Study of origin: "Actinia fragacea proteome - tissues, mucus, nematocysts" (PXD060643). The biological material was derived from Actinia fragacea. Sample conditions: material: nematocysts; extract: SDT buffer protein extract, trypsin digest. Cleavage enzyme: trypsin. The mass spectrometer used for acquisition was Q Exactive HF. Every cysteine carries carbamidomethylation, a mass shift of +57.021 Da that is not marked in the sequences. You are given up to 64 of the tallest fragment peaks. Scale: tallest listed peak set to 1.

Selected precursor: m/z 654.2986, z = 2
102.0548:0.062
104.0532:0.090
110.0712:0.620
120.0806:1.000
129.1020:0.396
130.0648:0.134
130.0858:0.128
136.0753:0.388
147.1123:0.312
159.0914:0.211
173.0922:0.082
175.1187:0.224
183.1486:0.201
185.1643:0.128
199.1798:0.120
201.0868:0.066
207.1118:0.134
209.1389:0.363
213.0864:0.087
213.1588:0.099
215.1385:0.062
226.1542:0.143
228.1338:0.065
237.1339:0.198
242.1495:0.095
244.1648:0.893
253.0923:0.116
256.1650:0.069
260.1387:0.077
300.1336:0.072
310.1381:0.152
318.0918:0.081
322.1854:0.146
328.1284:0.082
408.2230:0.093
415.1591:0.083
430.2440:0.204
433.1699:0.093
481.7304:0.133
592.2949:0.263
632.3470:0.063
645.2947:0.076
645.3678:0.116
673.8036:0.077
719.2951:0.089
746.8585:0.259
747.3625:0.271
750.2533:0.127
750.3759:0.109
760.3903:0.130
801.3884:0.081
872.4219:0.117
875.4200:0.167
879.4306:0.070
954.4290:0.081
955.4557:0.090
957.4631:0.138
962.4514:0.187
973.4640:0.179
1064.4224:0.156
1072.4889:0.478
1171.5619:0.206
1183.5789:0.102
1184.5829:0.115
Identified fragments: 147.1123 = y1; 244.1648 = y2; 430.2440 = y3; 645.3678 = y5; 760.3903 = y6; 875.4200 = y7; 962.4514 = y8; 481.7304 = y8(2+); 433.1699 = b4; 750.2533 = b7; 1064.4224 = b9; 129.1020 = y1-H2O; 130.0858 = y1-NH3; 226.1542 = y2-H2O; 328.1284 = b3-H2O; 415.1591 = b4-H2O; 645.2947 = precursor-H2O(2+); 318.0918 = int SDD; 120.0806 = imm F; 159.0914 = imm W
Sequences that fit:
- (-17.03)-QSFSDDSKWPK | secure
Molecular formula: C59H82N14O20
Calculated monoisotopic mass: 1306.5830 Da
Matched intensity: 41%
Backbone bonds with an ion: 8 of 10
From protein: Metalloendopeptidase (LOC116298855, A0A6P8IC92)